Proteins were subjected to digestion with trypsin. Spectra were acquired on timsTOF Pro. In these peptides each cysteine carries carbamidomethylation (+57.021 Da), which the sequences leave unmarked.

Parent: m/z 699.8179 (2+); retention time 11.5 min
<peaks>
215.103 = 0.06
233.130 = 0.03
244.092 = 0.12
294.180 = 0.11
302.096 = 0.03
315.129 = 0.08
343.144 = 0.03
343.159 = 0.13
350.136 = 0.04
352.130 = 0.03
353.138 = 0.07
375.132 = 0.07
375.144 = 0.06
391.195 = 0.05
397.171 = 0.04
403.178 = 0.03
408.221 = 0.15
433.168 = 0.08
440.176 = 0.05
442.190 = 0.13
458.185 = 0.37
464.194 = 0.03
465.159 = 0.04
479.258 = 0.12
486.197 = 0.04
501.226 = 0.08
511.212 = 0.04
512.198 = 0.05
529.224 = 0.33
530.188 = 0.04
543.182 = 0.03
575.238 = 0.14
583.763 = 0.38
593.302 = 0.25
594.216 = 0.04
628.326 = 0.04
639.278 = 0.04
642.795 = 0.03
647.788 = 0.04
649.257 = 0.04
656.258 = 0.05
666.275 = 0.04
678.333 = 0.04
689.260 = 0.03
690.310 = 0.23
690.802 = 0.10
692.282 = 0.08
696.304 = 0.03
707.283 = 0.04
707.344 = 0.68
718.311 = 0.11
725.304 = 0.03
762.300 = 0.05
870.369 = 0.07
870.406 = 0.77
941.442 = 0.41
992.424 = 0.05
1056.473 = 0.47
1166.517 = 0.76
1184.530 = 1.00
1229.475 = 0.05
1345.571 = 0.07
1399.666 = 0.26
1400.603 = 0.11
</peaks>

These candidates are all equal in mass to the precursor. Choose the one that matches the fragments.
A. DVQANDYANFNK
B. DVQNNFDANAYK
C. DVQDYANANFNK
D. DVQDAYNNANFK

The answer is DVQDAYNNANFK, option D. The b and y ions that match come to 6 for A, 5 for B, 10 for C and 14 for D.

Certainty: 99%
Ions assigned:
294.18: y2 +FK
408.22: y3 +N
479.26: y4 +A
593.30: y5 +N
707.34: y6 +N
870.41: y7 +Y
941.44: y8 +A
1056.47: y9 +D
1184.53: y10 +Q
215.10: b2 +DV
343.16: b3 +Q
458.19: b4 +D
529.22: b5 +A
692.28: b6 +Y
391.20: y3-NH3
690.31: y6-NH3
1166.52: y10-H2O
583.76: y10-H2O++
440.18: b4-H2O
511.21: b5-H2O
512.20: b5-NH3
501.23: a5
690.80: precursor-H2O++
244.09: int QD
315.13: int QDA
350.14: int DAY